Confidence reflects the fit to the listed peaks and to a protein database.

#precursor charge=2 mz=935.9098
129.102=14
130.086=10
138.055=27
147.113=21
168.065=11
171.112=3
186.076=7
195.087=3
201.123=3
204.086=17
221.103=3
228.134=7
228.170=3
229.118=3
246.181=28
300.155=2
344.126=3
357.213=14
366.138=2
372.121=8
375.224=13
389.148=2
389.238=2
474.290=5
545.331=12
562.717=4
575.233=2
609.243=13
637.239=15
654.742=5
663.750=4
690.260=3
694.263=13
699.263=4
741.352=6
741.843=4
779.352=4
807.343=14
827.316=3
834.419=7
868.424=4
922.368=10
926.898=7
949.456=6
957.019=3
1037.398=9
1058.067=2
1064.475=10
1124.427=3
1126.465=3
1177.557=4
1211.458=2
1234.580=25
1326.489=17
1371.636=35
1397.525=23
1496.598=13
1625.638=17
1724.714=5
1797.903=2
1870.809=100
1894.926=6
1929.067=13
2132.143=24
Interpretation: C[+39.9949]EVQHGIDDSSDAVEVK (0.70) / none of these (0.30)
Fragment annotation: 1870.809: p | 1371.636: y(13) | 246.181: y(2) | 1234.580: y(12) | 1397.525: b(13) | 147.113: y(1) | 1326.489: b(12) | 1625.638: b(15) | 637.239: b(5) | 357.213: y(3)-H2O | 129.102: y(1)-H2O | 807.343: b(7) | 609.243: a(5) | 694.263: b(6) | 1496.598: b(14) | 375.224: y(3) | 545.331: y(5) | 1064.475: y(10) | 130.086: y(1)-NH3 | 922.368: b(8) | 1037.398: b(9) | 372.121: b(3) | 228.134: int VQ | 926.898: p-H2O 2+ | 834.419: y(8) | 949.456: y(9) | 741.352: y(14)-H2O 2+ | 474.290: y(4) | 1724.714: b(16) | 654.742: b(12)-H2O 2+ | 663.750: b(12) 2+ | 741.843: y(14)-NH3 2+ | 699.263: b(13) 2+ | 562.717: b(10) 2+ | 779.352: a(7) | 1177.557: y(11) | 229.118: int EV | 344.126: a(3) | 201.123: int EV-CO | 228.170: y(2)-H2O | 171.112: int GI | 690.260: b(13)-H2O 2+ | 1124.427: b(10) | 195.087: int HG | 1211.458: b(11) | 300.155: int AVE

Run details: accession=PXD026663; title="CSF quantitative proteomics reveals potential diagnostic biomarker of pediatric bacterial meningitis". Organism of origin: Homo sapiens. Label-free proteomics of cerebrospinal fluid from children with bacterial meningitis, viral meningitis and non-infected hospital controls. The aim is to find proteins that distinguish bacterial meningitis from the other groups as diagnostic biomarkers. Conditions of this sample: material: cerebrospinal fluid. The digesting enzyme was trypsin. The mass spectrometer used for acquisition was Q Exactive. Fragment peaks have been charge-reduced to 1+ wherever their charge could be determined.